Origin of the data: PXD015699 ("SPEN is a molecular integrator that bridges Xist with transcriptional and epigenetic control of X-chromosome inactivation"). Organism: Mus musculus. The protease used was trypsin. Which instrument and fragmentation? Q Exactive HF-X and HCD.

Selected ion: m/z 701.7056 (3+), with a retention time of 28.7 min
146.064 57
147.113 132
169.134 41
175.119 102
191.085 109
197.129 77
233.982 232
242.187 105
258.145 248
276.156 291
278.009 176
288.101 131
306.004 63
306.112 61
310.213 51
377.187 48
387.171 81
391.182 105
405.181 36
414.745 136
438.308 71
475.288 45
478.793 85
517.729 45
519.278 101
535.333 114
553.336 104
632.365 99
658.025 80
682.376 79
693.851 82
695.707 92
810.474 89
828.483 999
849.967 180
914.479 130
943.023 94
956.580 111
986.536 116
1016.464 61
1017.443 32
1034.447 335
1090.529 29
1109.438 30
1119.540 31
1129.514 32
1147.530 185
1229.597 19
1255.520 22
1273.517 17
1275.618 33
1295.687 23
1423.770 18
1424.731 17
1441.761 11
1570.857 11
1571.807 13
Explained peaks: {"y(1)": 147.113, "y(2)": 276.156, "y(3)": 391.182, "y(4)": 519.278, "y(5)": 632.365, "y(7)": 828.483, "y(7)++": 414.745, "y(8)": 956.580, "y(8)++": 478.793, "y(9)++": 535.333, "y(14)++": 849.967, "y(16)++": 943.023, "y(17)++": 986.536, "y(17)+++": 658.025, "b(3)": 306.112, "b(4)": 405.181, "b(9)": 1034.447, "b(9)++": 517.729, "b(10)": 1147.530, "b(11)": 1275.618, "b(16)++": 914.479, "y(2)-H2O": 258.145, "y(7)-H2O": 810.474, "y(12)-H2O": 1423.770, "b(3)-H2O": 288.101, "b(4)-H2O": 387.171, "b(10)-H2O": 1129.514, "a(2)": 191.085, "a(4)": 377.187, "a(10)": 1119.540, "parent-H2O+++": 695.707, "int(PV-CO)": 169.134, "int(PV)": 197.129, "int(IK)": 242.187, "int(PVI)": 310.213, "int(IKPV)": 438.308, "int(PVIKD)": 553.336, "int(PVIKDE)": 682.376}
Best hit: MSSVKEEQDIKPVIKDEK (confidence 99%)
Mods: none; Chemical formula: C90H155N23O32S; Mass error: +1.0 ppm; Bonds covered: 12 of 17; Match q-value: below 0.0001; Protein: Scaffold attachment factor B2 (Safb2, Q80YR5); Organism: Mus musculus; Measured neutral mass: 2102.095 Da